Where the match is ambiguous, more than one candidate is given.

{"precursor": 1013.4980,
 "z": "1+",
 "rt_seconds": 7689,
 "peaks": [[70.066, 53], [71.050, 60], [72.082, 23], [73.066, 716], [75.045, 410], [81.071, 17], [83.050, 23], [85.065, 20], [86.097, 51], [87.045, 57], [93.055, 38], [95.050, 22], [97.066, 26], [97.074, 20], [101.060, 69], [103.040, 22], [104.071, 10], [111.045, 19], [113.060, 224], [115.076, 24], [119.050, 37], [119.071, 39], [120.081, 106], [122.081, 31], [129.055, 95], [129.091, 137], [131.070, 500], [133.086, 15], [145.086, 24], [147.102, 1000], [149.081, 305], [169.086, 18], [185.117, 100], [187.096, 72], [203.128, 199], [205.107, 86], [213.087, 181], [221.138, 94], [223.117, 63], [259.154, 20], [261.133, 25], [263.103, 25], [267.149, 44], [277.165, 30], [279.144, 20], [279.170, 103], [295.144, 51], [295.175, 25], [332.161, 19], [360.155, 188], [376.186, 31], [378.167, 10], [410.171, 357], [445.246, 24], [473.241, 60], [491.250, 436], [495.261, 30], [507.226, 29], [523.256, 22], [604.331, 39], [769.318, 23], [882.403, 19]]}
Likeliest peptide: FFDLPDFL (very strong)
PTMs: none
Precursor error: +0.1 ppm
Cleavages seen: 5 of 7
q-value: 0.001
Source protein: FGGY carbohydrate kinase domain-containing protein (FGGY, Q96C11)
Organism: Homo sapiens
Measured neutral mass: 1012.491 Da
Order not fixed by the main ion series: P5-D6
Annotation:
70.066	P immonium
86.097	L/I immonium
120.081	F immonium
267.149	a2
279.170	y2
295.144	b2
360.155	internal PDF
376.186	y3-18
410.171	b3
473.241	y4-18
491.250	y4
495.261	a4
523.256	b4
604.331	y5
882.403	b7

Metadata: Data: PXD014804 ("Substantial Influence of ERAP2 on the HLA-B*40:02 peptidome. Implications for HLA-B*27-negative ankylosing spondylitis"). Biological source: Homo sapiens. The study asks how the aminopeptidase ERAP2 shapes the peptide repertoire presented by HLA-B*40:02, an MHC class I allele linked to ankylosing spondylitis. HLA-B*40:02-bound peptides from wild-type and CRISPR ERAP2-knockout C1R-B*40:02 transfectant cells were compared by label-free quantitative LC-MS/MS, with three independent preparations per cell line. Experimental condition: strain: HMy2.C1R transfected with HLA-B*40:02; material: B lymphoblastoid cells; extract: HLA class I-bound peptides (W6/32 immunoaffinity, acid elution). The spectra come from peptides that were not subjected to protease digestion. MS instrument: Q Exactive | fragmentation: HCD.